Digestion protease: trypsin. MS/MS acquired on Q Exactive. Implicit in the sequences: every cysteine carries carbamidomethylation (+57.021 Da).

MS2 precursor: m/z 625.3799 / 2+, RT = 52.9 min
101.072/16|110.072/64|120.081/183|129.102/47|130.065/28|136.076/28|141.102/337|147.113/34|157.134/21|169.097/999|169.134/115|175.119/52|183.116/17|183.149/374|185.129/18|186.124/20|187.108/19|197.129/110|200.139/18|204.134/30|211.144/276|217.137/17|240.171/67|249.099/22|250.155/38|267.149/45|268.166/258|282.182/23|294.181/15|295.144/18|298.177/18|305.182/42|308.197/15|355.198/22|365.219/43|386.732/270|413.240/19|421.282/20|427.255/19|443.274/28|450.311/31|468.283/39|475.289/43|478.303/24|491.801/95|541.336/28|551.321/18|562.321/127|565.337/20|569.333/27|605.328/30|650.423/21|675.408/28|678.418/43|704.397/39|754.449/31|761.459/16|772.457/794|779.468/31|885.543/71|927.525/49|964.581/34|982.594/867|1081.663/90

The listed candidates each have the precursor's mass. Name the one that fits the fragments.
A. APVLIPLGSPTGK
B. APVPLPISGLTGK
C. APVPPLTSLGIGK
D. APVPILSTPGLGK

It's B: APVPLPISGLTGK.

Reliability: secure
Marked peaks: 129.102 = y1-H2O | 141.102 = a2 | 147.113 = y1 | 169.097 = b2 | 169.134 = int. PV-CO | 183.149 = int. PL-CO | 186.124 = y2-H2O | 187.108 = y2-NH3 | 197.129 = int. PV | 204.134 = y2 | 211.144 = int. PL | 240.171 = a3 | 250.155 = b3-H2O | 268.166 = b3 | 294.181 = int. PVP | 298.177 = int. PIS | 305.182 = y3 | 308.197 = int. PLP | 355.198 = int. PISG | 365.219 = b4 | 386.732 = y8(2+) | 421.282 = int. PLPI | 443.274 = y9(2+) | 450.311 = a5 | 468.283 = int. PISGL | 475.289 = y5 | 478.303 = b5 | 491.801 = y10(2+) | 541.336 = y11(2+) | 562.321 = y6 | 565.337 = int. PLPISG | 569.333 = int. PISGLT | 675.408 = y7 | 754.449 = y8-H2O | 772.457 = y8 | 885.543 = y9 | 964.581 = y10-H2O | 982.594 = y10 | 1081.663 = y11